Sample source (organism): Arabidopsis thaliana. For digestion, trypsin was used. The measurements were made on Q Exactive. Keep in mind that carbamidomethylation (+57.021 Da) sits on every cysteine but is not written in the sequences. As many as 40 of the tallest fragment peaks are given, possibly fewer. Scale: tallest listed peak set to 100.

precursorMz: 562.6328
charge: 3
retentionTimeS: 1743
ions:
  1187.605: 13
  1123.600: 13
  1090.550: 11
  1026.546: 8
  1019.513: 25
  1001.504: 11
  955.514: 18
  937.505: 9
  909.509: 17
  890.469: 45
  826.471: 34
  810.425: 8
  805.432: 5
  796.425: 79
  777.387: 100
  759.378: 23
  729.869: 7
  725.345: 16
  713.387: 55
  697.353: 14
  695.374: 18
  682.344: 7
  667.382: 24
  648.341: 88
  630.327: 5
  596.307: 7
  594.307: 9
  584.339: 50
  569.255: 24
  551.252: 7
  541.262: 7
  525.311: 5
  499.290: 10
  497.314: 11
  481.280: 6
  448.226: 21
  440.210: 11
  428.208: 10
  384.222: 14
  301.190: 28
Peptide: VKPSSPAELESLM[Oxidation]GPK
How sure: 0.99
PTMs: oxidation on M13
Calculated monoisotopic mass: 1684.8706 Da
Explained intensity: 75%
Bond coverage: 9 of 15
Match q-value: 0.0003
Order taken from the database: V1-K2, P3-S5, S11-L12, G14-K16
Ion assignments: 301.190 -> y3, 448.226 -> y4, 481.280 -> b5-H2O, 497.314 -> y5-CH4SO, 499.290 -> b5, 594.307 -> y11++, 630.327 -> y6-H2O, 648.341 -> y6, 667.382 -> b7, 713.387 -> y7-CH4SO, 729.869 -> y14++, 759.378 -> y7-H2O, 777.387 -> y7, 796.425 -> b8, 826.471 -> y8-CH4SO, 890.469 -> y8, 909.509 -> b9, 955.514 -> y9-CH4SO, 1001.504 -> y9-H2O, 1019.513 -> y9, 1090.550 -> y10, 1123.600 -> y11-CH4SO, 1187.605 -> y11